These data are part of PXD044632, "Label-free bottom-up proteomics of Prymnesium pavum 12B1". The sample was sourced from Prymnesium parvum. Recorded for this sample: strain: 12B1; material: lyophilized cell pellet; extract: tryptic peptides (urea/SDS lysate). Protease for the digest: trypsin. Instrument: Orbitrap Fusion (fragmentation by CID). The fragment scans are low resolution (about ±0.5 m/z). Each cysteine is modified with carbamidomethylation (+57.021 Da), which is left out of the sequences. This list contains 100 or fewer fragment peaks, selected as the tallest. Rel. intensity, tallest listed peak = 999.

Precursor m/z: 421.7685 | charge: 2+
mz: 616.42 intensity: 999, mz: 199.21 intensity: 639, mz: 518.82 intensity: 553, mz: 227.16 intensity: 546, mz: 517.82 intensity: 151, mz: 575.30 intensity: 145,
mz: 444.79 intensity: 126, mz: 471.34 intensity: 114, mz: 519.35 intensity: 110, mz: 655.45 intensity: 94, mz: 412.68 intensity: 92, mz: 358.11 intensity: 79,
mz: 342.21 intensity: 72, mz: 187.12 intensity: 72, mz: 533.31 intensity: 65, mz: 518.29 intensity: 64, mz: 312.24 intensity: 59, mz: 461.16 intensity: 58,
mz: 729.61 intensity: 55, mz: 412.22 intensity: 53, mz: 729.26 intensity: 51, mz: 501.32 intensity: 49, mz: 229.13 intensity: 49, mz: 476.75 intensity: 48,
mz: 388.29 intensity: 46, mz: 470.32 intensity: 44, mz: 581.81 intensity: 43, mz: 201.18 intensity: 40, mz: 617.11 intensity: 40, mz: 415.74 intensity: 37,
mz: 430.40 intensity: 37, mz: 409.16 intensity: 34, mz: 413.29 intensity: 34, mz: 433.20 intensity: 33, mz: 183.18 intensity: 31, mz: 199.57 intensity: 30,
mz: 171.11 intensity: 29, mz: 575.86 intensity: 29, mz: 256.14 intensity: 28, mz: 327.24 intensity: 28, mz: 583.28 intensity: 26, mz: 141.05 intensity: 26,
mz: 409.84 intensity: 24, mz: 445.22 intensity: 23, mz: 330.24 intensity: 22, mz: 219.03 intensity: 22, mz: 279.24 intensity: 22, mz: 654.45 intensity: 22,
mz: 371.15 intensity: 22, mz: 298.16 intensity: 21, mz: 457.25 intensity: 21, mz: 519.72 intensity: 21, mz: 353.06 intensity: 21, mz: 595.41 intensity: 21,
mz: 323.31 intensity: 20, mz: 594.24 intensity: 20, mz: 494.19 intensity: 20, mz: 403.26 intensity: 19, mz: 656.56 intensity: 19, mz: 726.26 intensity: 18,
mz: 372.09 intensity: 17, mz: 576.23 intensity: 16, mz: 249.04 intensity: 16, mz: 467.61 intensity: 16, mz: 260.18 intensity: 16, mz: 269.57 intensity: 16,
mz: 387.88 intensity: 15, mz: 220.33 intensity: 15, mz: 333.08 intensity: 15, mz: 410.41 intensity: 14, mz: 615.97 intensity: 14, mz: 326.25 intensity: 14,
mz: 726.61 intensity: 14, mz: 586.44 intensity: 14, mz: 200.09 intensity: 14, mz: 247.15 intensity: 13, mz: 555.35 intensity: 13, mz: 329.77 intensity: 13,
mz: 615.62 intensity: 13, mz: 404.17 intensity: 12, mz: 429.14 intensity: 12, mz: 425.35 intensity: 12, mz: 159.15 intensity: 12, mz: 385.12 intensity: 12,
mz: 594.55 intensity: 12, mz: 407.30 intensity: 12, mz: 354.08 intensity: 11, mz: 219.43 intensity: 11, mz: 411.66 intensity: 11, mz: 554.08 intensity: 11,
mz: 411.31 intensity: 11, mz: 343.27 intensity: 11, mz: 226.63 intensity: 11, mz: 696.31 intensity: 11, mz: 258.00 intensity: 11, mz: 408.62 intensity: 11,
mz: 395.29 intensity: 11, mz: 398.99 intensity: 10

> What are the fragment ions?
199.21 (a2), 227.16 (b2), 342.21 (b3), 412.68 (prec-18^2+), 470.32 (b5), 501.32 (y5), 583.28 (b6), 616.42 (y6)

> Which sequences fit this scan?
1) LLDAGLIK, very high, 99%

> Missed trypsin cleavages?
No missed cleavages.

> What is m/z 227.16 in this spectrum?
The peak at m/z 227.16 comes from b2, that is, the first 2 residues (LL), charge 1+.